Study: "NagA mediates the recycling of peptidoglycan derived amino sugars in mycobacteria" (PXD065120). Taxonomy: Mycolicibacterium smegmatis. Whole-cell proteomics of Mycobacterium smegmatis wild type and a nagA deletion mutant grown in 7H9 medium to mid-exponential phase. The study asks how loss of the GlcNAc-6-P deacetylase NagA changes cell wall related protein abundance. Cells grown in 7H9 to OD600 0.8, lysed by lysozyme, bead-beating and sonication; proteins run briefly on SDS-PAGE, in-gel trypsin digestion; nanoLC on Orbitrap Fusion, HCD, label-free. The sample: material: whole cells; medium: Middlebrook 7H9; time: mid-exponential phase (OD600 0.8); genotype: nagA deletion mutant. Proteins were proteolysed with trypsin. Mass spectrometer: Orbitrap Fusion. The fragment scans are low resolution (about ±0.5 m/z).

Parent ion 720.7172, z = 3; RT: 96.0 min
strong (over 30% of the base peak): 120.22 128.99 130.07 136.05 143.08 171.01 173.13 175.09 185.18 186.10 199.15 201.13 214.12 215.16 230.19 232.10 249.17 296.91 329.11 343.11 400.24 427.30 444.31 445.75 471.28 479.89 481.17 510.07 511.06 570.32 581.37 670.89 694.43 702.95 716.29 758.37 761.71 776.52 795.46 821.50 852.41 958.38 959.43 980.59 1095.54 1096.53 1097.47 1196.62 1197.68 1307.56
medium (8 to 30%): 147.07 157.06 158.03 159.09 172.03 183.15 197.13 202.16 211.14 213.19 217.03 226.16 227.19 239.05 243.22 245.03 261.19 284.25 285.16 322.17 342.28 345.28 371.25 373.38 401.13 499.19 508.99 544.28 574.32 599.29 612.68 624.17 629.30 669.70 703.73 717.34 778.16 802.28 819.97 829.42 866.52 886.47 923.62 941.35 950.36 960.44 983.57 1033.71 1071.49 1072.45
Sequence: VAVTGAAVSPPLFESM(+15.99)ELLGR
How sure: near certain, 99%
Runners-up: none
Chemical formula: C96H158N24O30S | Precursor error: +0.1 ppm | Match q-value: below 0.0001 | From protein: Glutamate--tRNA ligase (gltX, A0QUY7) | Location: 452-472
Annotation: 120.22 = imm. F | 143.08 = a(2) | 157.06 = y(1)-H2O | 171.01 = b(2) | 175.09 = y(1) | 214.12 = y(2)-H2O | 232.10 = y(2) | 345.28 = y(3) | 371.25 = b(4) | 427.30 = b(10)²⁺ | 499.19 = b(6) | 570.32 = b(7) | 702.95 = y(12)²⁺ | 821.50 = y(7) | 852.41 = b(17)²⁺ | 950.36 = y(8) or b(11) | 1097.47 = y(9) | 1307.56 = y(11)